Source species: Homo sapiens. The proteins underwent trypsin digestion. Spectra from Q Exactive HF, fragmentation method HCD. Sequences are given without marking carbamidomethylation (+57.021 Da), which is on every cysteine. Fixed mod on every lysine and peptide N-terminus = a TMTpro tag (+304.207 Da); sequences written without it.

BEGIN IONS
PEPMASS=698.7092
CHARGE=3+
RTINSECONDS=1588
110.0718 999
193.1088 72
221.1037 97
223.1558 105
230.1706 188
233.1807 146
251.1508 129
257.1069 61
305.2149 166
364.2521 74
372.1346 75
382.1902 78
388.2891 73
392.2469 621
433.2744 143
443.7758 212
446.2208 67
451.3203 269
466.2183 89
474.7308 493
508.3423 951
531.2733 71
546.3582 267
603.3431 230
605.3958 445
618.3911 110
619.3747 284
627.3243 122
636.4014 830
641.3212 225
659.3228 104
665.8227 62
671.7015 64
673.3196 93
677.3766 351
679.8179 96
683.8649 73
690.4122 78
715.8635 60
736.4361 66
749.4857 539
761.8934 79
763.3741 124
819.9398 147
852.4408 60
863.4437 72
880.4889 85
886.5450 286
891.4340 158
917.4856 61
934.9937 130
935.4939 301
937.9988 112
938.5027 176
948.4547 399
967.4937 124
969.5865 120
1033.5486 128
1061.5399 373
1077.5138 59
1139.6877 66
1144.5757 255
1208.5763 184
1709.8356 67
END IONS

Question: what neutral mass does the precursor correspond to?
2093.106 Da = 3 × (m/z − 1.00728).

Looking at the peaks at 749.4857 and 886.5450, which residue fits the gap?
gap=137.0593; residue=histidine (H); residue mass=137.0589

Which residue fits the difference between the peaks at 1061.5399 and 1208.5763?
Between the peaks lies a gap of 147.0364, matching methionine (M) with oxidation, for which the residue mass is 147.0354.

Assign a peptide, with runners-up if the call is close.
SPNCQGLM[+15.9949]HLQGK [firm, 99%]

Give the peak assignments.
451.3203 -> y1, 508.3423 -> y2, 636.4014 -> y3, 749.4857 -> y4, 886.5450 -> y5, 443.7758 -> y5(2+), 392.2469 -> b1, 603.3431 -> b3, 763.3741 -> b4, 891.4340 -> b5, 948.4547 -> b6, 1061.5399 -> b7, 1208.5763 -> b8, 673.3196 -> b9(2+), 618.3911 -> y3-18, 619.3747 -> y3-17, 969.5865 -> y6-64, 1139.6877 -> y8-64, 1144.5757 -> b8-64, 364.2521 -> a1, 863.4437 -> a5, 1033.5486 -> a7, 677.3766 -> precursor-64(3+), 223.1558 -> int. HL-28, 251.1508 -> int. HL, 372.1346 -> int. PNC, 110.0718 -> imm. H, 305.2149 -> intact tag

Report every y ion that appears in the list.
y1, y2, y3, y4 and y5.

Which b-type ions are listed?
b1, b3, b4, b5, b6, b7, b8 and b9.